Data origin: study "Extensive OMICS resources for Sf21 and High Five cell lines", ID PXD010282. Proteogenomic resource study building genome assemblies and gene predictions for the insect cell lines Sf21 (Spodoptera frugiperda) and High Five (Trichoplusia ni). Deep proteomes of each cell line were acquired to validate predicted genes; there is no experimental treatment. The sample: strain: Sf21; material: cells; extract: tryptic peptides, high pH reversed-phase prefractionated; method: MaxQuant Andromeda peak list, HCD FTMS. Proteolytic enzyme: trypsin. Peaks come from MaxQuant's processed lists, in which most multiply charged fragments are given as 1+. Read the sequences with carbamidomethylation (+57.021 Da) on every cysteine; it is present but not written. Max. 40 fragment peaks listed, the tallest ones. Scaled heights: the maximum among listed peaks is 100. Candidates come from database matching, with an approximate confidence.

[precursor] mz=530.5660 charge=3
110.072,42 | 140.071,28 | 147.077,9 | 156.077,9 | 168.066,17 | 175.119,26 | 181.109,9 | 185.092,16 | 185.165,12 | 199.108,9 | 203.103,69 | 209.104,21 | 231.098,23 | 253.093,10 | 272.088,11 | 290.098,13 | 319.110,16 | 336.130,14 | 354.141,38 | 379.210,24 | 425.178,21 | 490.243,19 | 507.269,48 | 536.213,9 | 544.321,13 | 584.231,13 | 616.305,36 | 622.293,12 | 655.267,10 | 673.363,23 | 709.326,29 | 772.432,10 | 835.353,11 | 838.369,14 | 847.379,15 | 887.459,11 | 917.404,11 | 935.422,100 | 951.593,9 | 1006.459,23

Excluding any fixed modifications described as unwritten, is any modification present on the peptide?
The answer is no.

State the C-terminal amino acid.
It is arginine (R).

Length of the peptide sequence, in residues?
Its length is 14 residues.

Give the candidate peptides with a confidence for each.
TETDHAPESDQGFR
How sure: firm

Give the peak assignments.
mz,ion
935.42,y8
203.10,a2
507.27,y4
110.07,imm. H
354.14,int. TDH
709.33,y6
175.12,y1
379.21,y3
231.10,b2
1006.46,y9
209.10,int. HA
425.18,int. TDHA
490.24,y4-NH3
336.13,int. TDH-H2O
838.37,y7
584.23,b5
622.29,y5
917.40,y8-H2O
655.27,b6
253.09,int. DH
181.11,int. HA-CO

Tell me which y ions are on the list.
y1, y3, y4, y5, y6, y7, y8 and y9.

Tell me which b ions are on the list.
b2, b5 and b6.

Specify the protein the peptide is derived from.
SFRICE_019457 (SFRICE_019457, A0A2H1W2D1, Spodoptera frugiperda), residues 383 to 396; it is shared, with other genes numbering 1.

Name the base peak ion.
It is y8 at m/z 935.422: the last 8 residues (PESDQGFR), charge 1+.